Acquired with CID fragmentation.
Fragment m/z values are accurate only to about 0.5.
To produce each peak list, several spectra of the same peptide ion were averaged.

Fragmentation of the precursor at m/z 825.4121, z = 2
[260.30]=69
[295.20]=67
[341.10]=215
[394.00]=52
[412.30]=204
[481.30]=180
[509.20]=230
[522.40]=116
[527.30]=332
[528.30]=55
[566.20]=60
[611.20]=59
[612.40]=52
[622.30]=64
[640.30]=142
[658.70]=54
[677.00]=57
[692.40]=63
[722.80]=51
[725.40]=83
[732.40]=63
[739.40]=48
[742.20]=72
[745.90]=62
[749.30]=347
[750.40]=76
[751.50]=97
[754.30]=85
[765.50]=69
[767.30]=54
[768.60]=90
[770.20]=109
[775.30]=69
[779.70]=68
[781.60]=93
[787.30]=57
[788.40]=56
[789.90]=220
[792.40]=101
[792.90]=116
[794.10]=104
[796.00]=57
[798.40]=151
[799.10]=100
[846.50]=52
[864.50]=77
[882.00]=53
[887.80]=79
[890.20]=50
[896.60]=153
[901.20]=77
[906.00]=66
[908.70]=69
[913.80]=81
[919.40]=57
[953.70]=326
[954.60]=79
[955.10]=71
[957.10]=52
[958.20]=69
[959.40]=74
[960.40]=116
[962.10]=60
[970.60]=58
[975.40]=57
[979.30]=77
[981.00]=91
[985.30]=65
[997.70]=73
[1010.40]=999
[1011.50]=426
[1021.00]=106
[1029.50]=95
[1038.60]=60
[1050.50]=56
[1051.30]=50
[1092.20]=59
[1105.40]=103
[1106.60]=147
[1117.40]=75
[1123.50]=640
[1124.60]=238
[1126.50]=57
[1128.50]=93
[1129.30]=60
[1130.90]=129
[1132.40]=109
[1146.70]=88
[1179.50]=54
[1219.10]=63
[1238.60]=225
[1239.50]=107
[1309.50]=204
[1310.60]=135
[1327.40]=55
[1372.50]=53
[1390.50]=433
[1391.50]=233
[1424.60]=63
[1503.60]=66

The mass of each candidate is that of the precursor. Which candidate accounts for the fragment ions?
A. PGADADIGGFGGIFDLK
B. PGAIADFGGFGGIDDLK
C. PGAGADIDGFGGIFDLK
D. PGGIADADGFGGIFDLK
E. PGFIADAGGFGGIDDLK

Result: A, PGADADIGGFGGIFDLK.

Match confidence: almost certain
Labelled peaks: y(2) = 260.30; b(4) = 341.10; b(5)-H2O = 394.00; b(5) = 412.30; b(6)-H2O = 509.20; y(4) = 522.40; b(6) = 527.30; b(6) isotope = 528.30; b(7)-H2O = 622.30; b(7) = 640.30; y(6) = 692.40; y(7)-NH3 = 732.40; y(7) = 749.30; y(7) isotope = 750.40; b(9) = 754.30; y(8) = 896.60; y(9) = 953.70; y(9) isotope = 954.60; y(10) = 1010.40; y(10) isotope = 1011.50; y(11)-NH3 = 1106.60; y(11) = 1123.50; y(11) isotope = 1124.60; b(13) = 1128.50; b(13) isotope = 1129.30; y(12) = 1238.60; y(12) isotope = 1239.50; y(13) = 1309.50; y(13) isotope = 1310.60; b(15)-H2O = 1372.50; b(15) = 1390.50; b(15) isotope = 1391.50; y(14) = 1424.60; b(16) = 1503.60